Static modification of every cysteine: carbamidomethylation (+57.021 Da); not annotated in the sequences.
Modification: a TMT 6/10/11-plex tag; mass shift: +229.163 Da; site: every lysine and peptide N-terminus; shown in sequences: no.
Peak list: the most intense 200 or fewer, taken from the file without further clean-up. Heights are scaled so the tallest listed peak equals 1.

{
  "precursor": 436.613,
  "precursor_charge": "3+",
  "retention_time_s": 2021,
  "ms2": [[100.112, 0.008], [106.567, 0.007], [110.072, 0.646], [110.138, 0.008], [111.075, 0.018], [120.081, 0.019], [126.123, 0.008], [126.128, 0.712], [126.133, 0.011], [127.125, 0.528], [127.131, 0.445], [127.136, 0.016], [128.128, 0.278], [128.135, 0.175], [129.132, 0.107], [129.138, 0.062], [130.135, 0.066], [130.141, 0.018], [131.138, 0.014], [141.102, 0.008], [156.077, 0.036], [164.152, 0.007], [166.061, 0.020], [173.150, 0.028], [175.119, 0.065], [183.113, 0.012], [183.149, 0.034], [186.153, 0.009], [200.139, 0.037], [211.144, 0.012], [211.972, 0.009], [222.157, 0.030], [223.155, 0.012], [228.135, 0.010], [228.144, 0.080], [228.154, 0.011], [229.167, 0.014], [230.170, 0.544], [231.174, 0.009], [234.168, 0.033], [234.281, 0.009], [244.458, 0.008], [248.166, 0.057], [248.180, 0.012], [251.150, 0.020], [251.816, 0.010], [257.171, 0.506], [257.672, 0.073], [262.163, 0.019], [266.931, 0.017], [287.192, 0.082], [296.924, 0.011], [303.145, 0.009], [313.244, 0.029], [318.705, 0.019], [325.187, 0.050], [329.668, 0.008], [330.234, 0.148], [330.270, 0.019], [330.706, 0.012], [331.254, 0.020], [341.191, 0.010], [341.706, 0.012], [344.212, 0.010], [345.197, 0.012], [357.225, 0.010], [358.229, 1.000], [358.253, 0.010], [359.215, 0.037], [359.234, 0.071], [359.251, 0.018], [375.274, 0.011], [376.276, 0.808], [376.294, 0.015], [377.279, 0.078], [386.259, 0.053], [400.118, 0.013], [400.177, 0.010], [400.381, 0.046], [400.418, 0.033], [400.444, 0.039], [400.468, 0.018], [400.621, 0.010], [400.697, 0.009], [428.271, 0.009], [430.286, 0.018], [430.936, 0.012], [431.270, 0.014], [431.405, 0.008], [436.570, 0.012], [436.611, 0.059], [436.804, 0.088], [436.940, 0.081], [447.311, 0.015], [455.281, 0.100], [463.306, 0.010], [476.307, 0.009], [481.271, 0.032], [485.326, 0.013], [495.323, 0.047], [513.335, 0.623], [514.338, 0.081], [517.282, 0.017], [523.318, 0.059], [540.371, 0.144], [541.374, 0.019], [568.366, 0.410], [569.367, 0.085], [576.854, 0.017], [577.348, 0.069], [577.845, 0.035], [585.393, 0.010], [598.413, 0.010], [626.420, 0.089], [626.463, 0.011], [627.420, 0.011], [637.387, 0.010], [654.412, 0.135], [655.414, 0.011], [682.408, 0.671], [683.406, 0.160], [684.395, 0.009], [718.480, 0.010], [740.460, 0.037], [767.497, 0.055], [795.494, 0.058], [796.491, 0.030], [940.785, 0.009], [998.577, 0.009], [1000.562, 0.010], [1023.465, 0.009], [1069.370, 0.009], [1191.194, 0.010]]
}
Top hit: GAPLNIHK (99%)
Modifications: only the fixed ones
Bond coverage: 7 of 7
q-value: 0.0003
Order not shown by the fragments: none
Annotation: b2 at 358.23 | y1 at 376.28 | reporter at 126.13 | b5 at 682.41 | H immonium at 110.07 | y2 at 513.34 | whole tag at 230.17 | reporter at 127.13 | y2++ at 257.17 | reporter at 127.13 | b4 at 568.37 | reporter at 128.13 | reporter at 128.14 | b5 13C at 683.41 | a2 at 330.23 | a4 at 540.37 | precursor++ at 654.41 | reporter at 129.13 | b3 at 455.28 | y3 at 626.42 | b4 13C at 569.37 | b1 at 287.19 | y2 13C at 514.34 | y1 13C at 377.28 | y2++ 13C at 257.67 | b2 13C at 359.23 | reporter at 130.14 | reporter at 129.14 | precursor+++ at 436.61 | b6 at 795.49 | a6 at 767.50 | internal-PLN at 325.19 | y2-H2O at 495.32 | y4 at 740.46 | internal-LN-CO at 200.14 | internal-PL-CO at 183.15 | b6 13C at 796.49 | internal-IH at 251.15 | a4 13C at 541.37 | reporter at 130.14 | H immonium 13C at 111.08 | y1-NH3 at 359.25 | reporter at 127.14 | reporter at 131.14 | precursor-NH3+++ 13C at 431.27 | internal-IH-CO at 223.16 | precursor-NH3+++ at 430.94 | internal-PL at 211.14 | reporter at 126.13 | y3 13C at 627.42 | internal-LN at 228.14 | whole tag 13C at 231.17 | reporter at 126.12

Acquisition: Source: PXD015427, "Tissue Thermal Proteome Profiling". The biological material was derived from Rattus norvegicus. Thermal proteome profiling is applied to tissues from animals dosed with the histone deacetylase inhibitor panobinostat, and to whole blood, to map proteome-wide thermal stability and organ-specific target and off-target engagement. Samples heated across a temperature range are multiplexed with TMT10 labels, so each run holds several temperature points. Heated tissue or blood lysates processed with modified SP3, trypsin digestion, TMT10 labelling; shotgun LC-MS/MS on Q Exactive and Orbitrap Fusion Lumos. Cleavage enzyme: trypsin. Ion dissociation was performed by HCD.